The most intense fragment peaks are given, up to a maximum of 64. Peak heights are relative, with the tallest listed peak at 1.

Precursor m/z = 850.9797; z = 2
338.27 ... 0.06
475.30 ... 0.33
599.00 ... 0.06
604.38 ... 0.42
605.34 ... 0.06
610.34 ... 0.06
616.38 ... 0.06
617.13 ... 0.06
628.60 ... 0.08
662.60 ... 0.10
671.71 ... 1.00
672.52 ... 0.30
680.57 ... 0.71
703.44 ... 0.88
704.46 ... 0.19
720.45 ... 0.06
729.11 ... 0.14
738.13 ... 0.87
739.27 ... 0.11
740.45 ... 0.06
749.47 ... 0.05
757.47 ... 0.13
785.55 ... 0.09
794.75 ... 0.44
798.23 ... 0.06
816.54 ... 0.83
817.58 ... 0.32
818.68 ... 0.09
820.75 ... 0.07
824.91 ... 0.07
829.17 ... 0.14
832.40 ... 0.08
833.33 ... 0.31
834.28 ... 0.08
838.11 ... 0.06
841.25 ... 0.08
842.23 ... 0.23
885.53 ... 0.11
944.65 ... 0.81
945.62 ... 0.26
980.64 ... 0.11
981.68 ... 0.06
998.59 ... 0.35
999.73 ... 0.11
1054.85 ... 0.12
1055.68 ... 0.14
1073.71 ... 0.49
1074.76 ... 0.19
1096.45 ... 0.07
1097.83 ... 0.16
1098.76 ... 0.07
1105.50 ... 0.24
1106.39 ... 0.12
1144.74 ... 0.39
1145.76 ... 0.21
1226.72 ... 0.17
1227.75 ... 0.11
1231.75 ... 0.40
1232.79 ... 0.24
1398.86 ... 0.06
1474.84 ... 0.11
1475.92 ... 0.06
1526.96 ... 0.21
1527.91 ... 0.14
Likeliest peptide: ILDQSAEKIVETAKR [secure, 99%]
PTMs: none; Formula: C73H129N21O25; Cleavages seen: 13 of 14; Species: Bacillus subtilis; Measured neutral mass: 1699.945 Da; Order not shown by the fragments: T12-A13
Fragment assignments: 703.44 y6, 738.13 y13^2, 816.54 y7, 944.65 y8, 680.57 y12^2, 1073.71 y9, 794.75 y14^2, 604.38 y5, 1231.75 y11, 1144.74 y10, 998.59 b9, 475.30 y4, 817.58 y7 iso1, 945.62 y8 iso1, 1232.79 y11 iso1, 842.23 prec-18^2, 1145.76 y10 iso1, 1526.96 b14, 1074.76 y9 iso1, 704.46 y6 iso1, 1226.72 b11, 729.11 y13-18^2, 1055.68 y9-18, 1527.91 b14 iso1, 757.47 b7, 999.73 b9 iso1, 980.64 b9-18, 885.53 b8, 1474.84 y13, 1227.75 b11 iso1, 785.55 y14-18^2, 616.38 y11^2, 605.34 y5 iso1, 1475.92 y13 iso1, 610.34 b6-18, 1398.86 b13

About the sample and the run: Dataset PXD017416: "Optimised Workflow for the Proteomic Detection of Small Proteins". The sample material stems from Bacillus subtilis subsp. subtilis str. 168. Sample details: strain: 168 trp+; material: cells (intracellular proteins); extract: Arg-C digest; method: LTQ Orbitrap Elite, CID. Fragmented using CID. The fragment scans are low resolution (about ±0.5 m/z).